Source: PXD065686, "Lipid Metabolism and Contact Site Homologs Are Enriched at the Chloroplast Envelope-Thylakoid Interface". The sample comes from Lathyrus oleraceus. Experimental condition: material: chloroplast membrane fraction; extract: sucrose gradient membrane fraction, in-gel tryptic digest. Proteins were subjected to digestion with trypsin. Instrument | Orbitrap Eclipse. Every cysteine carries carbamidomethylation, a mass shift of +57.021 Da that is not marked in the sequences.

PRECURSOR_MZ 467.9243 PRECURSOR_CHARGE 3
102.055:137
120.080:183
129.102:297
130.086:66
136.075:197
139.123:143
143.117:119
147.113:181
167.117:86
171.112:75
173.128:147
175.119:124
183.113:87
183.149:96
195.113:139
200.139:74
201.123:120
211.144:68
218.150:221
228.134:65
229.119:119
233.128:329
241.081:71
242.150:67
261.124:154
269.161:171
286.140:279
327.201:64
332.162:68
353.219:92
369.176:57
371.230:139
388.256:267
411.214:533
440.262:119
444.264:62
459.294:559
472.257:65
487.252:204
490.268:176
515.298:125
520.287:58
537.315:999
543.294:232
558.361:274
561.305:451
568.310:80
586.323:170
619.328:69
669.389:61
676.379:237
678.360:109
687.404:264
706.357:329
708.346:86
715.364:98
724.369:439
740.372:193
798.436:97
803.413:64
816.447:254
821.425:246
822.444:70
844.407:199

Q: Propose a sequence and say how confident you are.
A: AKGETVEEVAGLAK
Match probability: 99%
Alternatives: none

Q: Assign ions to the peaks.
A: [(147.113, "y1"), (218.150, "y2"), (388.256, "y4"), (459.294, "y5"), (558.361, "y6"), (687.404, "y7"), (816.447, "y8"), (200.139, "b2"), (487.252, "b5"), (586.323, "b6"), (715.364, "b7"), (844.407, "b8"), (129.102, "y1-H2O"), (130.086, "y1-NH3"), (201.123, "y2-NH3"), (371.230, "y4-NH3"), (669.389, "y7-H2O"), (798.436, "y8-H2O"), (183.113, "b2-NH3"), (120.080, "b3-H2O++"), (369.176, "b4-NH3"), (568.310, "b6-H2O"), (619.328, "b13-H2O++"), (228.134, "internal VAG"), (242.150, "internal AGL"), (102.055, "imm. E")]

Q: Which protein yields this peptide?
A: anthranilate phosphoribosyltransferase (KIW84_053385, A0A9D4WSN1, Pisum sativum), residues 106 to 119.